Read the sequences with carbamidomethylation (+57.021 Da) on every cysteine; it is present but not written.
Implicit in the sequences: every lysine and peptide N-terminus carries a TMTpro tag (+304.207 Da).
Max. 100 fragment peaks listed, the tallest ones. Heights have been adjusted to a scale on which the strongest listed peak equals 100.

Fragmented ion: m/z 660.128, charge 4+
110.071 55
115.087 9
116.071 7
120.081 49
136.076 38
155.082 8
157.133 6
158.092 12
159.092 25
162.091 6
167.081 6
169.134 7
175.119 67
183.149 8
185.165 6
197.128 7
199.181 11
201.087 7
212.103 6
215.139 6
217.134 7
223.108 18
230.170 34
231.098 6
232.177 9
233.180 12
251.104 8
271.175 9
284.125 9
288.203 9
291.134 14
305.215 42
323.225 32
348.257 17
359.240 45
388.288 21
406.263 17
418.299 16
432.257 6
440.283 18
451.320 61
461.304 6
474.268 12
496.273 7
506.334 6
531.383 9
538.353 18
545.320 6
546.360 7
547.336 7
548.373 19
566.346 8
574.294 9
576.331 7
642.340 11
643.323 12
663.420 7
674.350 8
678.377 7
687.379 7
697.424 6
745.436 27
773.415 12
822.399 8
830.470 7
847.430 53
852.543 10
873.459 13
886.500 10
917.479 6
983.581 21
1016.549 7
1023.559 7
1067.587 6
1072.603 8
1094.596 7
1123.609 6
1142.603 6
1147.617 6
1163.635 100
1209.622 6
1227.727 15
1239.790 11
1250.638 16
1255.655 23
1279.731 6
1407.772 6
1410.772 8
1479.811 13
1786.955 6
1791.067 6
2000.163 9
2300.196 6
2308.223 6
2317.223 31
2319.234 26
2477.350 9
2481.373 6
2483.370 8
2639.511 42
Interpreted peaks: 175.119 y1 +R, 288.203 y2 +L, 359.240 y3 +A, 474.268 y4 +D, 847.430 y7 +PFE, 1279.731 y8 +K, 1410.772 y9 +M, 852.543 b2 +KD, 1227.727 b5 +LFD, 1791.067 b7 +MK, 158.092 y1-NH3, 271.175 y2-NH3, 120.081 immonium F, 305.215 whole tag
Suggested sequence: KDLFDMKPFEDALR 99%
Modified residues: only the fixed ones
Molecular formula: C102[13C]21H196N22[15N]6O32S
Calculated monoisotopic mass: 2636.4818 Da
Bonds covered: 8 of 13
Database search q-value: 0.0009
Protein match: SHC-transforming protein 3 (Shc3, O70143)
Location: 448-461
Taxon: Rattus norvegicus
Residues whose order the peaks leave open: K1-D2, L3-D5, P8-E10

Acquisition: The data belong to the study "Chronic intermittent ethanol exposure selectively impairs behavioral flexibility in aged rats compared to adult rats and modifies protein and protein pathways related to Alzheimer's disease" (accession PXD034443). The sample originates from Rattus norvegicus. Sample conditions: material: hippocampus; time: young adult (8 weeks old at start); tmt mix: ethanol gavage and water gavage rats; fraction: 12. Protease used: trypsin. Instrument of acquisition: Q Exactive HF.